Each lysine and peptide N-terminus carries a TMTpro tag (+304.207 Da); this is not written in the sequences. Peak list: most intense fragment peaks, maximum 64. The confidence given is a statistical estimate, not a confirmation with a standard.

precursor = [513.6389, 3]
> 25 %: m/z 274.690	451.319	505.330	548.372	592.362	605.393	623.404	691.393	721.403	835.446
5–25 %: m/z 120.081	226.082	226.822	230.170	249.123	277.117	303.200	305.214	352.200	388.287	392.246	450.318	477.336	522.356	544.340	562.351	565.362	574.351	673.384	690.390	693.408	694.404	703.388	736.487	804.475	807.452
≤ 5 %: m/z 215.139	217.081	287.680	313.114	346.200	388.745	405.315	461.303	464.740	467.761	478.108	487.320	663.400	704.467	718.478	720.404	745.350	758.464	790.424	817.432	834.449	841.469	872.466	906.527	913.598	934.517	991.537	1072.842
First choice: SISENVGPK
P(correct): 0.99
Formula: C55[13C]14H117N13[15N]4O21 | Theoretical neutral mass: 1537.8961 Da | Backbone bonds with an ion: 8 of 8 | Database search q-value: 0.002 | Measured neutral mass: 1537.895 Da | Termini: one end was not made by the enzyme | Stretches of unproven order: none
Marked peaks: y1 (451.319), y2 (548.372), y2²⁺ (274.690), y3 (605.393), y3²⁺ (303.200), y4 (704.467), b1 (392.246), b2 (505.330), b3 (592.362), b4 (721.403), b5 (835.446), b6 (934.517), b7 (991.537), b2-H2O (487.320), b3-H2O (574.351), b4-H2O (703.388), b5-H2O (817.432), a2 (477.336), a4 (693.408), a5 (807.452), internal-SE (217.081), tag ion (305.214)

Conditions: Enzyme: trypsin. Note that the instrument was Orbitrap Fusion Lumos.